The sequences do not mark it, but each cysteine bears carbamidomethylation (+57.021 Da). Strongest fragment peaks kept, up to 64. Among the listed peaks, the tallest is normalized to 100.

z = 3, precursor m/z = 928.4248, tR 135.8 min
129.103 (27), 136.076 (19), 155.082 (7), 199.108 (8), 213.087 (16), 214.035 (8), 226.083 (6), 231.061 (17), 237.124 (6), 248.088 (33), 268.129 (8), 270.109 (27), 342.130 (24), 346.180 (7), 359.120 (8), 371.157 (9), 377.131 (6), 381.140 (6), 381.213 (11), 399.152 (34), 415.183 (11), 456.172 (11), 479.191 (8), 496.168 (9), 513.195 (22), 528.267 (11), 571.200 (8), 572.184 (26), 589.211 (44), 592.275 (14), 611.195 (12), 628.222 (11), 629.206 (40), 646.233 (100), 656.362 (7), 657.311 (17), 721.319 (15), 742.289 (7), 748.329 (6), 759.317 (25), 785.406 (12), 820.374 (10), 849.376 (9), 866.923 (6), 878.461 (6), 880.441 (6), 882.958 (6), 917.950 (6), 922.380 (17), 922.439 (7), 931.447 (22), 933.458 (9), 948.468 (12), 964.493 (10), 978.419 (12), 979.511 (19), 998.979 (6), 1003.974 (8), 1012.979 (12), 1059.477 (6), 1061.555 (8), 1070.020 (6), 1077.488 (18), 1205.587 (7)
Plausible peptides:
* TPS(ph)LLEQEVKPSTELEYLGPDEND 80%
* T(ph)PSLLEQEVKPSTELEYLGPDEND 15%
Source protein: Solute carrier family 2, facilitated glucose transporter member 4 (SLC2A4, P14672); Protein's organism: Homo sapiens; Measured neutral mass: 2782.253 Da
Peak assignments (first sequence):
- y6, 646.233
- y5, 589.211
- y6-NH3, 629.206
- internal GPDE, 399.152
- y2, 248.088
- internal GPD, 270.109
- y5-NH3, 572.184
- y7, 759.317
- internal PDE, 342.130
- b16++, 931.447
- b9-H3PO4, 979.511
- Y immonium, 136.076
- b9, 1077.488
- y8, 922.380
- internal PSTELE, 657.311
- y2-NH3, 231.061
- internal PD, 213.087
- b6, 721.319
- b5, 592.275
- b8, 978.419
- b17++, 1012.979
- internal PSTE, 415.183
- internal PSTEL, 528.267
- y6-H2O, 628.222
- internal PDEN, 456.172
- b4-H3PO4, 381.213
- b7, 849.376
- b3-H3PO4, 268.129
- b17-H2O++, 1003.974
- y3-H2O, 359.120
- b2, 199.108
- y5-H2O, 571.200
- b4, 479.191
- y7-NH3, 742.289
- b10, 1205.587
- internal GP, 155.082
- b16-H2O++, 922.439
- b9-H2O, 1059.477
- b8-H3PO4, 880.441
- y3, 377.131
- b15++, 866.923
- internal PS(ph)LLEQ, 748.329

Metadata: Organism(s): Homo sapiens. Sample conditions: material: brain tissue, entorhinal cortex; clinical group: Alzheimer's disease (Braak stage III-IV); extract: Fe(III)-IMAC phosphopeptide enrichment. The proteins were cleaved with trypsin. Fragmentation: HCD; instrument: Q Exactive HF.